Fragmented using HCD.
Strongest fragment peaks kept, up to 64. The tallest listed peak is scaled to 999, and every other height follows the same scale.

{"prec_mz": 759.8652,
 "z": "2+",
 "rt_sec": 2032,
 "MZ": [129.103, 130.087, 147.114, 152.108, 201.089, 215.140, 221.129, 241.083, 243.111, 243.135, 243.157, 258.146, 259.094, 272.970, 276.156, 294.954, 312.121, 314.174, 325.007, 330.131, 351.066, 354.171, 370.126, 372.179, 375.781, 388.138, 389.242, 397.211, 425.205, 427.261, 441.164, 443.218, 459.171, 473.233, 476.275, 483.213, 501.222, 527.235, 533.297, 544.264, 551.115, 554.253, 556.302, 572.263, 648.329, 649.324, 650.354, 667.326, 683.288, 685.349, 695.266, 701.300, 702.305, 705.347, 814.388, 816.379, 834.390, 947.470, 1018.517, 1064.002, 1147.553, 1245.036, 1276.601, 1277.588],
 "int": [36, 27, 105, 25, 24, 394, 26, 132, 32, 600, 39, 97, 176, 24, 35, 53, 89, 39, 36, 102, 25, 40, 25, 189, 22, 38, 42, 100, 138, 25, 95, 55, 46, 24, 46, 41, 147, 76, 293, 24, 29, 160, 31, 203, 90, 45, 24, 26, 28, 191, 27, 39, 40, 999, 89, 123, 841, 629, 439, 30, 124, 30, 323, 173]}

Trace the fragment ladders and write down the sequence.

The precursor at m/z 759.8652, charge 2+, has a neutral mass of 1517.716 Da.

Beginning at water plus a proton (19.018), read the y ions from the C-terminus:
y1 147.114: +128.096 = K
y2 276.156: +129.042 = E
y3 389.242: +113.086 = L/I
y4 476.275: +87.033 = S
y5 533.297: +57.022 = G
y6 648.329: +115.032 = D
y7 705.347: +57.018 = G
y8 834.390: +129.043 = E
y9 947.470: +113.080 = L/I
y10 1018.517: +71.047 = A
y11 1147.553: +129.036 = E
y12 1276.601: +129.048 = E
Subtracting the last y ion from MH+: 242.12 = a gap that may be E + L/I, or K + N (this step gives no order)

b ladder (N-terminus first), start = proton (1.007):
b2 243.135: +242.128 = a gap that may be E + L/I, or K + N (this step gives no order)
b3 372.179: +129.044 = E
b4 501.222: +129.043 = E
b5 572.263: +71.041 = A
b6 685.349: +113.086 = L/I
b7 814.388: +129.039 = E

Sequence with mass gaps: <gap 242.128>EEALEGDGSLEK. Read L as L or I.

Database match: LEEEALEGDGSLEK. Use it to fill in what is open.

Gap 242.128 -> LE (242.127)
The whole peptide comes to 1517.710 Da, against 1517.716 measured.

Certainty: 0.99
Ions assigned: {"129.103": "y1-H2O", "130.087": "y1-NH3", "147.114": "y1", "201.089": "int. EA", "215.140": "a2", "241.083": "int. EE-H2O", "243.135": "b2", "258.146": "y2-H2O", "259.094": "int. EE", "276.156": "y2", "312.121": "int. EEA-H2O", "314.174": "int. EAL", "330.131": "int. EEA", "354.171": "b3-H2O", "370.126": "int. EEE-H2O", "372.179": "b3", "388.138": "int. EEE", "389.242": "y3", "443.218": "int. EEAL", "476.275": "y4", "483.213": "b4-H2O", "501.222": "b4", "533.297": "y5", "544.264": "a5", "554.253": "b5-H2O", "572.263": "b5", "648.329": "y6", "685.349": "b6", "705.347": "y7", "814.388": "b7", "816.379": "y8-H2O", "834.390": "y8", "947.470": "y9", "1018.517": "y10", "1147.553": "y11", "1276.601": "y12"}